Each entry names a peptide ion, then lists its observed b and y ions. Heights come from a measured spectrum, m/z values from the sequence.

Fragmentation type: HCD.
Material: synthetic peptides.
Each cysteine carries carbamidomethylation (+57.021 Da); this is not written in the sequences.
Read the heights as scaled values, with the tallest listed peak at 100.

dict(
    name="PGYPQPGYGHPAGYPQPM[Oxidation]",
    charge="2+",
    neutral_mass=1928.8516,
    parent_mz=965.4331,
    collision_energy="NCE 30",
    productMz=[155.08,166.05,263.11,318.14,415.20,488.22,543.26,640.31,697.33,721.83,806.86,834.38,860.39,876.39,1054.47,1070.47,1222.56,1279.59,1387.61,1442.65,1612.72,1667.76],
    abundance=[9.0,8.0,100.0,21.0,3.0,21.0,15.0,3.0,2.0,6.0,4.0,12.0,3.0,10.0,19.0,2.0,5.0,5.0,14.0,20.0,2.0,9.0],
    annotation=["b2","y1","y2","b3","b4","y4","b5","b6","b7","b14(2+)","y15(2+)","b16(2+)","b8","y8","b10","y10","b12","b13","y13","b14","y15","b16"]
)

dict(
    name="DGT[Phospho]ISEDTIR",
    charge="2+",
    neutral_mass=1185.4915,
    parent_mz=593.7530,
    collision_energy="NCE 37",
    productMz=[173.06,175.12,288.20,354.07,389.25,504.28,633.32,720.35,833.44],
    abundance=[2.0,11.0,3.0,10.0,17.0,14.0,13.0,100.0,15.0],
    annotation=["b2","y1","y2","b3","y3","y4","y5","y6","y7"]
)

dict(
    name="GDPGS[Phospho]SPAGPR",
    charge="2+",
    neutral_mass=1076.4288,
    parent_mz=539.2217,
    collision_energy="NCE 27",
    productMz=[173.06,175.12,329.19,453.20,497.28,510.71,584.32,751.31,905.39],
    abundance=[2.0,1.0,1.0,100.0,5.0,1.0,3.0,1.0,3.0],
    annotation=["b2","y1","y3","y9(2+)","y5","y10(2+)","y6","y7","y9"]
)

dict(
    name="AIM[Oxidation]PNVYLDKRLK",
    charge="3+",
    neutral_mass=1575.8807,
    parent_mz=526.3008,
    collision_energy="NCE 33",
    productMz=[147.11,185.13,260.20,272.70,330.21,332.16,386.76,416.30,468.29,517.82,544.39,574.84,581.30,623.37,659.42,696.89,772.50,935.57,1034.64,1148.68,1245.73],
    abundance=[1.0,55.0,1.0,5.0,2.0,10.0,2.0,7.0,4.0,3.0,25.0,12.0,3.0,100.0,11.0,55.0,10.0,18.0,6.0,4.0,2.0],
    annotation=["y1","b2","y2","y4(2+)","y5(2+)","b3","y6(2+)","y3","y7(2+)","y8(2+)","y4","y9(2+)","b10(2+)","y10(2+)","y5","y11(2+)","y6","y7","y8","y9","y10"]
)

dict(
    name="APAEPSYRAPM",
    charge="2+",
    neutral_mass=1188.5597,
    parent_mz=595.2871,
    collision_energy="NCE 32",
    productMz=[169.10,240.13,247.11,369.18,411.20,474.25,559.77,637.31,724.34,821.40,872.43,950.44,1021.48,1118.53],
    abundance=[26.0,15.0,4.0,16.0,9.0,1.0,11.0,2.0,6.0,100.0,1.0,14.0,25.0,1.0],
    annotation=["b2","b3","y2","b4","y7(2+)","y4","y10(2+)","y5","y6","y7","b8","y8","y9","y10"]
)

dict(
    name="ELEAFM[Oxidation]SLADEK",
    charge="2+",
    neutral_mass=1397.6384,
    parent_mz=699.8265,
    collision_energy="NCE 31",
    productMz=[147.11,243.13,276.16,372.18,391.18,405.19,462.22,478.72,575.30,662.34,809.37,956.44,1027.48,1156.52],
    abundance=[77.0,78.0,70.0,30.0,71.0,11.0,90.0,22.0,25.0,100.0,88.0,82.0,73.0,55.0],
    annotation=["y1","b2","y2","b3","y3","y7(2+)","y4","y8(2+)","y5","y6","y7","y8","y9","y10"]
)

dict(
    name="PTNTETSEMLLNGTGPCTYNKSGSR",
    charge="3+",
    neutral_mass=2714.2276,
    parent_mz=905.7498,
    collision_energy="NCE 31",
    productMz=[136.07,175.12,199.11,313.15,319.17,406.20,543.24,585.27,613.78,648.34,692.82,806.38,811.41,860.36,991.40,1087.00,1151.53,1169.54,1226.56,1227.55,1384.63,1498.67,1611.75],
    abundance=[85.7,71.4,71.4,28.6,28.6,85.7,28.6,28.6,42.8,28.6,42.8,42.8,57.1,42.8,28.6,28.6,28.6,71.4,100.0,71.4,57.1,71.4,42.8],
    annotation=["imm Y","y1","b2","b3","y3","y4","b5","y10(2+)","y11(2+)","y6","y13(2+)","y15(2+)","y7","b8","b9","y20(2+)","y21(2+)","y10","y11","b23(2+)","y13","y14","y15"]
)

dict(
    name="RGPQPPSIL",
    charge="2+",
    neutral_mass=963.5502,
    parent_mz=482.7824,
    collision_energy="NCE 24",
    productMz=[132.10,245.19,268.65,317.18,360.69,417.24,429.27,439.24,526.32,536.29,720.38,833.46],
    abundance=[40.0,17.0,9.0,5.0,16.0,35.0,5.0,100.0,67.0,5.0,59.0,76.0],
    annotation=["y1","y2","b5(2+)","b6(2+)","b7(2+)","b8(2+)","y4","b4","y5","b5","b7","b8"]
)

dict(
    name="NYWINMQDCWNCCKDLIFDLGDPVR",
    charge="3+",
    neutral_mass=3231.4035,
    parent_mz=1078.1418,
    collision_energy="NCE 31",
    productMz=[175.12,278.11,371.24,464.19,486.27,543.29,577.28,656.37,771.40,854.41,911.43,918.47,1004.47,1031.55,1084.49,1142.00,1144.64,1206.03,1259.66,1271.55,1328.57,1385.12,1478.16,1547.79,1707.82],
    abundance=[18.0,32.0,100.0,73.0,3.0,12.0,4.0,41.0,16.0,3.0,6.0,43.0,5.0,23.0,10.0,5.0,13.0,5.0,13.0,8.0,22.0,8.0,7.0,5.0,3.0],
    annotation=["y1","b2","y3","b3","y4","y5","b4","y6","y7","y14(2+)","y15(2+)","y8","y16(2+)","y9","y17(2+)","y18(2+)","y10","y19(2+)","y11","y20(2+)","y21(2+)","y22(2+)","y23(2+)","y13","y14"]
)

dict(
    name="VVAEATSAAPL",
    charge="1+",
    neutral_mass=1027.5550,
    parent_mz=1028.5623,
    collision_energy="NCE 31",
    productMz=[199.14,229.15,270.18,300.19,371.23,399.22,470.26,571.31,658.34,729.38,800.41],
    abundance=[39.5,100.0,31.6,17.1,10.5,55.3,73.7,31.6,26.3,65.8,38.2],
    annotation=["b2","y2","b3","y3","y4","b4","b5","b6","b7","b8","b9"]
)

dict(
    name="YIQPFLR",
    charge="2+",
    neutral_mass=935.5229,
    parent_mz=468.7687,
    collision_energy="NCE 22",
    productMz=[175.12,277.15,288.20,330.70,387.24,405.21,435.27,532.32,660.38,773.47],
    abundance=[7.0,37.0,3.0,12.0,4.0,27.0,2.0,100.0,93.0,5.0],
    annotation=["y1","b2","y2","y5(2+)","y6(2+)","b3","y3","y4","y5","y6"]
)

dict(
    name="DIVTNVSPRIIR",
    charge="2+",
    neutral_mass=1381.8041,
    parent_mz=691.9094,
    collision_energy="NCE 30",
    productMz=[175.12,229.12,328.19,577.85,634.40,1208.70],
    abundance=[44.4,33.3,11.1,22.2,100.0,22.2],
    annotation=["y1","b2","b3","y10(2+)","y11(2+)","b11"]
)

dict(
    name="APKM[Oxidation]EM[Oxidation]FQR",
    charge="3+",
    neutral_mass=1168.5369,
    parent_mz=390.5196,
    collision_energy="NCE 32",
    productMz=[169.10,175.12,225.63,297.19,303.18,360.66,363.67,444.23,450.25,501.23,549.76,573.27,597.28,726.32,873.36,1001.45],
    abundance=[9.0,66.0,4.0,4.0,48.0,2.0,2.0,2.0,100.0,43.0,29.0,4.0,12.0,22.0,15.0,3.0],
    annotation=["b2","y1","y3(2+)","b3","y2","b6(2+)","y5(2+)","b4","y3","y7(2+)","y8(2+)","b5","y4","y5","y6","y7"]
)

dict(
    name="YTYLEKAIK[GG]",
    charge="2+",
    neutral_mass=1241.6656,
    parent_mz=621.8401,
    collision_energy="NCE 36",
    productMz=[261.16,265.12,374.24,428.18,445.28,573.37,702.41,815.50,869.44,978.56,1079.61],
    abundance=[100.0,62.0,55.0,16.0,17.0,37.0,38.0,50.0,17.0,45.0,12.0],
    annotation=["y1","b2","y2","b3","y3","y4","y5","y6","b7","y7","y8"]
)